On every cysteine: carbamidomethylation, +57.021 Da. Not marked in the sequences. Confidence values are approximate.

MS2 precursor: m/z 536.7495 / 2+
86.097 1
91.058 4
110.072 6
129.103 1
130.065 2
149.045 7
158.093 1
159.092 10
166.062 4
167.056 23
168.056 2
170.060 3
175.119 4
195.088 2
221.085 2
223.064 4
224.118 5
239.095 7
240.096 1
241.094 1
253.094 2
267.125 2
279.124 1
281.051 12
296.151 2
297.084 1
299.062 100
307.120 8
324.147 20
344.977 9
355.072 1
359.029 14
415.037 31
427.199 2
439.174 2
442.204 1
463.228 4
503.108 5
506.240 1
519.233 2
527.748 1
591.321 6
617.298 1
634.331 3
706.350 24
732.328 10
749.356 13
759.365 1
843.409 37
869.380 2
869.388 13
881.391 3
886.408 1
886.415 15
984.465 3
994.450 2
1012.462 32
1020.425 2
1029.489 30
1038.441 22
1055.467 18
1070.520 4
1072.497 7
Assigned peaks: 175.12 = y1 +R; 463.23 = y4 +NSS; 634.33 = y5 +K(+43.01); 749.36 = y6 +D; 886.42 = y7 +H; 324.15 = b2 +WH; 439.17 = b3 +D; 158.09 = y1-NH3; 617.30 = y5-NH3; 732.33 = y6-NH3; 869.39 = y7-NH3; 296.15 = a2; 527.75 = precursor-H2O²⁺; 1072.50 = precursor; 110.07 = imm. H; 159.09 = imm. W
Rank 1: WHDK(+43.01)NSSR
Probability: 0.85
Competing matches: none
Mods: carbamylation on K4
Monoisotopic mass: 1071.4846 Da
Precursor error: -0.1 ppm
Share of listed intensity explained: 20%
Backbone bonds with an ion: 5 of 7
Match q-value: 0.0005
Observed mass: 1071.484 Da
Residues the ladder does not order: N5-S7

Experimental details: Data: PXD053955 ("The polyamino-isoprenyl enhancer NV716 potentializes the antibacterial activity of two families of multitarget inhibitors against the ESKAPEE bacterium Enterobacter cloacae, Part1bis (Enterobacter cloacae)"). Taxonomy: Enterobacter cloacae. Conditions of this sample: strain: ATCC 23355; material: cell lysate; extract: streptavidin enrichment of click-labelled proteins. The proteins had been digested by trypsin. MS instrument: Q Exactive Plus. Multiply charged fragments may be listed at their singly charged m/z, since the data were charge-deconvoluted.